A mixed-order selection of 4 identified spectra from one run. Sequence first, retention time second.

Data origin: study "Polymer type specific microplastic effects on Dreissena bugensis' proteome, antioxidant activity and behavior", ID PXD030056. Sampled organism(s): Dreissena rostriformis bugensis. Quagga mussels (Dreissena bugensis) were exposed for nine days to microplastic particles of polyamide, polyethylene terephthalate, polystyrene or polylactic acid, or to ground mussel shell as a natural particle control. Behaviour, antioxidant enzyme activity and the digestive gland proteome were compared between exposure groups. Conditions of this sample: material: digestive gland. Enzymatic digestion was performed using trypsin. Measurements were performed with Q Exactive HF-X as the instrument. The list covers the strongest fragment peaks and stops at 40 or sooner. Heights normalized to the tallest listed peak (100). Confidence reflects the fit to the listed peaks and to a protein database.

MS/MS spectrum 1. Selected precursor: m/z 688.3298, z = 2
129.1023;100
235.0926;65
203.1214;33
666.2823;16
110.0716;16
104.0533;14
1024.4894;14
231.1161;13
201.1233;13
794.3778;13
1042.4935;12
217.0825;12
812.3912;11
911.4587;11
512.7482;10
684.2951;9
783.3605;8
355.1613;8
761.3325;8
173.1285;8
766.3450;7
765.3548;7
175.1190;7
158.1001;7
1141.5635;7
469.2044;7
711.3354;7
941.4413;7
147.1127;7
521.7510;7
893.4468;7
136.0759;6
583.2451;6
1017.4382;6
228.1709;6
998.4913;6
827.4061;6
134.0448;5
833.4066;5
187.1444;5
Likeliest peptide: MVKPGAENNTVTD (confidence 0.99)
Peaks accounted for: 134.04 [y(1)+] | 235.09 [y(2)+] | 1017.44 [y(10)+] | 231.12 [b(2)+] | 827.41 [b(8)+] | 941.44 [b(9)+] | 1042.49 [b(10)+] | 521.75 [b(10)++] | 1141.56 [b(11)+] | 217.08 [y(2)-H2O+] | 1024.49 [b(10)-H2O+] | 512.75 [b(10)-H2O++] | 203.12 [a(2)+] | 173.13 [int TV-CO] | 201.12 [int TV] | 228.17 [int VK] | 355.16 [int PGAE] | 469.20 [int PGAEN] | 583.25 [int PGAENN] | 104.05 [immonium M]
Recorded at 42.9 min

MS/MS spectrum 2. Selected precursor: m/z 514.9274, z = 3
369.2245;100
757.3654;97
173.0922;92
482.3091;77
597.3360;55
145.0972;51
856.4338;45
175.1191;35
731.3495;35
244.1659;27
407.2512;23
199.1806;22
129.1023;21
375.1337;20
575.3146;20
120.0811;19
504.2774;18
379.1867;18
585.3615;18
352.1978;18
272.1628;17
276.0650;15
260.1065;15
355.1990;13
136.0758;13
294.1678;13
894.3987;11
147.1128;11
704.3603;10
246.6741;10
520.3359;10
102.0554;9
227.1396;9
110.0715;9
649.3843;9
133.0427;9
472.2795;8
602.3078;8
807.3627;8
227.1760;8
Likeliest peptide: RHIIESCEASLER (confidence 0.99)
Peaks accounted for: 175.12 [y(1)+] | 504.28 [y(4)+] | 575.31 [y(5)+] | 704.36 [y(6)+] | 807.36 [y(7)+] | 894.40 [y(8)+] | 294.17 [b(2)+] | 407.25 [b(3)+] | 520.34 [b(4)+] | 649.38 [b(5)+] | 102.06 [immonium E] | 110.07 [immonium H]
Recorded at 54.9 min

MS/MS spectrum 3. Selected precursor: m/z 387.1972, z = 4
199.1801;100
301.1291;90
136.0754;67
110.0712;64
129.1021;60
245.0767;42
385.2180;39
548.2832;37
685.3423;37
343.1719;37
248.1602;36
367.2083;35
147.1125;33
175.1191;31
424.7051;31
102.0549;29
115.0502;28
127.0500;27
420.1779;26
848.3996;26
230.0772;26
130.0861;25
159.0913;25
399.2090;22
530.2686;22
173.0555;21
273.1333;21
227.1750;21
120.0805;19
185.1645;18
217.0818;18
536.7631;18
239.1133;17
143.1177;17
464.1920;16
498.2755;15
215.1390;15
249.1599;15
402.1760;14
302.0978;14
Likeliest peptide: LLGGDELYHYHTK (confidence 0.99)
Peaks accounted for: 147.11 [y(1)+] | 248.16 [y(2)+] | 385.22 [y(3)+] | 548.28 [y(4)+] | 685.34 [y(5)+] | 343.17 [y(5)++] | 848.40 [y(6)+] | 424.71 [y(6)++] | 227.18 [b(2)+] | 129.10 [y(1)-H2O+] | 130.09 [y(1)-NH3+] | 367.21 [y(3)-H2O+] | 530.27 [y(4)-H2O+] | 536.76 [y(8)-H2O++] | 199.18 [a(2)+] | 115.05 [int GG] | 173.06 [int GD] | 217.08 [int DE-CO] | 230.08 [int GGD] | 239.11 [int HT] | 245.08 [int DE] | 273.13 [int YH-CO] | 301.13 [int YH] | 302.10 [int GDE] | 402.18 [int YHT] | 464.19 [int YHY] | 102.05 [immonium E] | 110.07 [immonium H] | 136.08 [immonium Y]
Recorded at 63.8 min

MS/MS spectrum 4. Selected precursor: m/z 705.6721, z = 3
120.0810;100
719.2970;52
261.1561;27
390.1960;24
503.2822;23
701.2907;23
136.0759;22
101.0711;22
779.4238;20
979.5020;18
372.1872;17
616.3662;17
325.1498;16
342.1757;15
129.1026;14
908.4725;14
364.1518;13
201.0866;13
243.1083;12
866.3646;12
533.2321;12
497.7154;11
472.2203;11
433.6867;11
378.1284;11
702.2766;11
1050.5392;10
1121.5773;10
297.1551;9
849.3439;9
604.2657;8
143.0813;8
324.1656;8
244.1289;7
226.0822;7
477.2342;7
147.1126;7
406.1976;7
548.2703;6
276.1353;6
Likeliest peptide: QNVFDDFQAAAEYLIQ(+0.98)NK (confidence 0.95)
Peaks accounted for: 147.11 [y(1)+] | 261.16 [y(2)+] | 390.20 [y(3)+] | 503.28 [y(4)+] | 616.37 [y(5)+] | 779.42 [y(6)+] | 908.47 [y(7)+] | 979.50 [y(8)+] | 1050.54 [y(9)+] | 1121.58 [y(10)+] | 243.11 [b(2)+] | 342.18 [b(3)+] | 604.27 [b(5)+] | 719.30 [b(6)+] | 866.36 [b(7)+] | 129.10 [y(1)-H2O+] | 244.13 [y(2)-NH3+] | 372.19 [y(3)-H2O+] | 226.08 [b(2)-NH3+] | 324.17 [b(3)-H2O+] | 325.15 [b(3)-NH3+] | 472.22 [b(4)-NH3+] | 701.29 [b(6)-H2O+] | 702.28 [b(6)-NH3+] | 849.34 [b(7)-NH3+] | 101.07 [a(1)+] | 143.08 [int AA] | 201.09 [int AE] | 276.14 [int FQ] | 364.15 [int AEY] | 378.13 [int FDD] | 406.20 [int EYL] | 477.23 [int AEYL] | 120.08 [immonium F] | 136.08 [immonium Y]
Recorded at 180.9 min